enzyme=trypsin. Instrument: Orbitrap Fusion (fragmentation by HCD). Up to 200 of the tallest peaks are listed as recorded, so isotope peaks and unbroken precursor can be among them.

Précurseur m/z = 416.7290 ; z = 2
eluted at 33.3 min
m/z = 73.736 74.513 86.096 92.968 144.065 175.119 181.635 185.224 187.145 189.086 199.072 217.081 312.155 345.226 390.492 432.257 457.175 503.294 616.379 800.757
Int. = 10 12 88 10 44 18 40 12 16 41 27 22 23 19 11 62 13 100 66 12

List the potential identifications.
DTLASGLR (99%)

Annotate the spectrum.
- immonium L/I, 86.096
- y1, 175.119
- a2, 189.086
- b2-H2O, 199.072
- b2, 217.081
- b3-H2O, 312.155
- y3, 345.226
- y4, 432.257
- y5, 503.294
- y6, 616.379

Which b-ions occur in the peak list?
b2.

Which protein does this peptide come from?
Probable plastid-lipid-associated protein 13, chloroplastic (PAP13, Q8S9M1), residues 241 to 248; the same sequence is also encoded elsewhere (other genes: 1).